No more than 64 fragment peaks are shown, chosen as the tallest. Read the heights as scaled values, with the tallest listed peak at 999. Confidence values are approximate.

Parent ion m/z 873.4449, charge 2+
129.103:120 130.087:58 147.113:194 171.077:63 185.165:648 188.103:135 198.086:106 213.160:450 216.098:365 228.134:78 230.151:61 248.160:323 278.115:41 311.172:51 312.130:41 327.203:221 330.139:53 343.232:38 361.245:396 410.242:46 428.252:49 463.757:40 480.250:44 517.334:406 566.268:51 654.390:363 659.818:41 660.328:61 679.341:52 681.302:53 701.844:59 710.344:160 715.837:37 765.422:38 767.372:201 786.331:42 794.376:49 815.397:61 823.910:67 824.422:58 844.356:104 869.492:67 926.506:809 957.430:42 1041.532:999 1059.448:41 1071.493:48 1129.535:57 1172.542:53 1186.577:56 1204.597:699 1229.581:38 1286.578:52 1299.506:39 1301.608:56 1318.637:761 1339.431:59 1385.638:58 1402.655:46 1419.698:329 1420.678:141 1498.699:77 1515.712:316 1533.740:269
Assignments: 129.103 (y1-H2O), 130.087 (y1-NH3), 147.113 (y1), 185.165 (a2), 188.103 (int(NT-CO)), 198.086 (int(NT-H2O)), 213.160 (b2), 216.098 (int(NT)), 228.134 (int(LN)), 230.151 (y2-H2O), 248.160 (y2), 278.115 (int(NY)), 312.130 (int(NTN-H2O)), 327.203 (b3), 330.139 (int(NTN)), 343.232 (y3-H2O), 361.245 (y3), 410.242 (b4-H2O), 428.252 (b4), 463.757 (y9(2+)), 517.334 (y5), 654.390 (y6), 659.818 (y12(2+)), 710.344 (y13(2+)), 765.422 (y7-NH3), 767.372 (y14(2+)), 815.397 (y15-NH3(2+)), 823.910 (y15(2+)), 869.492 (y8), 926.506 (y9), 1041.532 (y10), 1186.577 (y11-H2O), 1204.597 (y11), 1286.578 (b12), 1301.608 (y12-NH3), 1318.637 (y12), 1385.638 (b13), 1402.655 (y13-NH3), 1419.698 (y13), 1515.712 (y14-H2O), 1533.740 (y14)
Sequences that fit:
1. VLNTNYDGSQHGVLTK | 99%
Modifications: none
Chemical formula: C75H120N22O26
Theoretical neutral mass: 1744.8744 Da
Precursor mass error: +0.5 ppm
Backbone bonds with an ion: 14 of 15
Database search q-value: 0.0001
Source protein: Catalase-peroxidase (katG, A0A2J8CR15)
Protein positions: 643-658
Species: Verticillium dahliae
Neutral mass: 1744.875 Da
Order not fixed by the main ion series: S9-Q10

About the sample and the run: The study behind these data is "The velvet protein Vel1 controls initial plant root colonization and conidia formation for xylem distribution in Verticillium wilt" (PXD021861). organism=Verticillium dahliae JR2. Recorded for this sample: strain: JR2; material: mycelium; medium: potato dextrose medium; time: 72 h growth; extract: GFP-Trap affinity pull-down. Protein cleavage by trypsin. Instrument of acquisition: Q Exactive HF. Fragments with a clear isotope pattern were recalculated as singly charged ions.